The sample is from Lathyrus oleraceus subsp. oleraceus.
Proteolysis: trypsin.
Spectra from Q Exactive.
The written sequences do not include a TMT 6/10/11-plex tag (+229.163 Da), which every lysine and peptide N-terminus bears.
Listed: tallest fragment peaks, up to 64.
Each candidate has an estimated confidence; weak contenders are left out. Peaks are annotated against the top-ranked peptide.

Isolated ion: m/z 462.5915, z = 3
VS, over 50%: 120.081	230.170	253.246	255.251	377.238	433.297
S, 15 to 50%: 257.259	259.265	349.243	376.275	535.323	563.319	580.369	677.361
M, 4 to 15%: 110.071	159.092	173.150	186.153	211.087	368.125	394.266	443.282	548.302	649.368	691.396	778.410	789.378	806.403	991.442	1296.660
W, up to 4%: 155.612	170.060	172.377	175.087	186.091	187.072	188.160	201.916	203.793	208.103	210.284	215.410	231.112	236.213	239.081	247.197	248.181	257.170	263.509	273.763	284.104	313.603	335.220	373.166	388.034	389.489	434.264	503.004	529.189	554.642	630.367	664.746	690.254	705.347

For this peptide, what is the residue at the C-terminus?
Lysine, K.

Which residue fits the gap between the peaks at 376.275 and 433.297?
The step is 57.022; glycine (G) has residue mass 57.021 and matches it.

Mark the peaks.
376.275 y1 +K, 433.297 y2 +G, 580.369 y3 +F, 377.238 b1 +F, 563.319 b2 +W, 677.361 b3 +N, 806.403 b4 +E, 691.396 y4-H2O, 789.378 b4-NH3, 349.243 a1, 535.323 a2, 649.368 a3, 778.410 a4, 120.081 immonium F, 159.092 immonium W, 230.170 intact tag

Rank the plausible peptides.
FWNEFGK
Reliability: 0.99

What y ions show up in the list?
y1, y2 and y3.